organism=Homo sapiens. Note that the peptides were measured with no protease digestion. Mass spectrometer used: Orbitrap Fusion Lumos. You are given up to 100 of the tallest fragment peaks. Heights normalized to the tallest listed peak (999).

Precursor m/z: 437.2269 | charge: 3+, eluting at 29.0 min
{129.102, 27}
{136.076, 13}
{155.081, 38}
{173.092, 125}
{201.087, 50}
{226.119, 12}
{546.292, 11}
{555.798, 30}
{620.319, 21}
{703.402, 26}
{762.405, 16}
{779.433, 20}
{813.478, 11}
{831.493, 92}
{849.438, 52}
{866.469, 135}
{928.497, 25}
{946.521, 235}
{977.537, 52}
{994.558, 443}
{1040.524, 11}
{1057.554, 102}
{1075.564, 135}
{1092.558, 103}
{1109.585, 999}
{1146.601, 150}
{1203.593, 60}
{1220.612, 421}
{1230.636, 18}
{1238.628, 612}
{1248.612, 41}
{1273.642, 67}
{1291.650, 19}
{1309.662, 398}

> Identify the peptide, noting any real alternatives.
AEDKSWRVRY
Confidence: firm

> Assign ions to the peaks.
| m/z | ion |
|---|---|
| 1109.59 | y8 |
| 1238.63 | y9 |
| 994.56 | y7 |
| 1220.61 | y9-H2O |
| 1309.66 | prec |
| 866.47 | y6 |
| 173.09 | a2 |
| 1092.56 | y8-NH3 |
| 977.54 | y7-NH3 |
| 849.44 | y6-NH3 |
| 201.09 | b2 |
| 555.80 | b9-H2O++ |
| 779.43 | y5 |
| 762.41 | y5-NH3 |
| 136.08 | imm Y |
| 546.29 | y8-H2O++ |